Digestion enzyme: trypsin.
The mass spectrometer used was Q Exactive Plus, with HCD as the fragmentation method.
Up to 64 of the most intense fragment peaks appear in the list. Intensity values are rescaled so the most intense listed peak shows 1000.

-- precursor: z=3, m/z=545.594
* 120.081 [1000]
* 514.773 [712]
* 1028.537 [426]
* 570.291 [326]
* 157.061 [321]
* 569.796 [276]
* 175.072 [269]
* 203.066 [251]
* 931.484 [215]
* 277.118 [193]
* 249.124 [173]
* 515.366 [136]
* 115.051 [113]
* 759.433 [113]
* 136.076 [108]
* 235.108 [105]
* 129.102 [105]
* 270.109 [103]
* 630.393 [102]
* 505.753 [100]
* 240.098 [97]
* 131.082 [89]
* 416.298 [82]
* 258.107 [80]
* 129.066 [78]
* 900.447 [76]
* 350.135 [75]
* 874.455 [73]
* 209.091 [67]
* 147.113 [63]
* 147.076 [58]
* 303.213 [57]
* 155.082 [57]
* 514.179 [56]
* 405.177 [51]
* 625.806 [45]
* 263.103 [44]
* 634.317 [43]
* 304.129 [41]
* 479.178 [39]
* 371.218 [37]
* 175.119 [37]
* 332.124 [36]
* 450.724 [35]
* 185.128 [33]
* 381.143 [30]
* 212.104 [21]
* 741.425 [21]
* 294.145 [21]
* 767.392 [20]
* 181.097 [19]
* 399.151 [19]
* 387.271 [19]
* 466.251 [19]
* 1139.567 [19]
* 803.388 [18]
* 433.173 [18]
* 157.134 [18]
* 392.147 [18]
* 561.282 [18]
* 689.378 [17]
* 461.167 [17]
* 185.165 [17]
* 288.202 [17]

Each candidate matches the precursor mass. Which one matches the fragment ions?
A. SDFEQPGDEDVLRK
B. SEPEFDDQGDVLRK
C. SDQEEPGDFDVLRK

A. Looking at matched b and y ions, we get 14 for A, 5 for B and 6 for C.

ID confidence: very high, 99%
Annotated peaks:
  120.08 immonium F
  514.77 y9++
  1028.54 y9
  570.29 y10-NH3++
  569.80 y10-H2O++
  175.07 a2
  203.07 b2
  931.48 y8
  277.12 internal FE
  249.12 internal FE-CO
  515.37 y4
  759.43 y6
  235.11 internal DF-CO
  129.10 y1-H2O
  270.11 internal PGD
  630.39 y5
  240.10 internal EQ-H2O
  416.30 y3
  258.11 internal EQ
  350.14 b3
  874.46 y7
  147.11 y1
  303.21 y2
  155.08 internal PG
  514.18 internal PGDED
  405.18 internal FEQ
  263.10 internal DF
  634.32 y11-H2O++
  479.18 b4
  371.22 y6-H2O++
  332.12 b3-H2O
  741.43 y6-H2O
  399.15 internal PGDE
  466.25 y8++
  1139.57 y10-NH3
  392.15 internal DFE
  461.17 b4-H2O